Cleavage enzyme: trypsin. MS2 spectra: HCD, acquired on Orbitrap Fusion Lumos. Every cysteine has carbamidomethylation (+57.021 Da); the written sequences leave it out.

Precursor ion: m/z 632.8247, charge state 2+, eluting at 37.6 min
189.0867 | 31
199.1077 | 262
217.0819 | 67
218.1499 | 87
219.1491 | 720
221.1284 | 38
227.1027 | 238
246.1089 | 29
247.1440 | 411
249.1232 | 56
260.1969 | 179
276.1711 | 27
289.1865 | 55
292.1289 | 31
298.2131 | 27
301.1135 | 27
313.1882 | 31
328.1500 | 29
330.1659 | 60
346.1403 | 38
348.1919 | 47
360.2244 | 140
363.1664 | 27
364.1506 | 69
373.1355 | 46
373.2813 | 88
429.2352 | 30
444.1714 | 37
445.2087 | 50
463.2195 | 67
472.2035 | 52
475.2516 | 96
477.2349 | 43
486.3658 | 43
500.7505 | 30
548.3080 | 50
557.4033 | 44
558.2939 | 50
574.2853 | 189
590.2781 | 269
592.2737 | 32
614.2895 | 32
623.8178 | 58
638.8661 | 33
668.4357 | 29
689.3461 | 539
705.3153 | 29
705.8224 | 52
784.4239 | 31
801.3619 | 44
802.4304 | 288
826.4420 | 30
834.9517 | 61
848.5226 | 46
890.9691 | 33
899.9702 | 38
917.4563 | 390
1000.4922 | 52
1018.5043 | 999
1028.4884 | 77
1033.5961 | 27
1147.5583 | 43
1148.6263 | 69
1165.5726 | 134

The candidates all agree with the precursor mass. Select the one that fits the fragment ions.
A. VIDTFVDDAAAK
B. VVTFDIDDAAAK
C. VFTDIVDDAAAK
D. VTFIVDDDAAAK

Choose C, VFTDIVDDAAAK. Counting the matched b and y ions gives 8 for A, 6 for B, 13 for C and 9 for D.

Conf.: 0.99
Labelled peaks:
* 189.0867 = internal TD-CO
* 217.0819 = internal TD
* 218.1499 = y2
* 219.1491 = a2
* 221.1284 = internal FT-CO
* 247.1440 = b2
* 249.1232 = internal FT
* 289.1865 = y3
* 330.1659 = internal TDI
* 346.1403 = internal FTD-H2O
* 348.1919 = b3
* 360.2244 = y4
* 364.1506 = internal FTD
* 373.1355 = internal DDAA
* 429.2352 = internal TDIV
* 445.2087 = b4-H2O
* 463.2195 = b4
* 475.2516 = y5
* 477.2349 = internal FTDI
* 500.7505 = y10-H2O^2
* 558.2939 = b5-H2O
* 574.2853 = y11-H2O^2
* 590.2781 = y6
* 623.8178 = precursor-H2O^2
* 689.3461 = y7
* 784.4239 = y8-H2O
* 802.4304 = y8
* 917.4563 = y9
* 1000.4922 = y10-H2O
* 1018.5043 = y10
* 1147.5583 = y11-H2O
* 1165.5726 = y11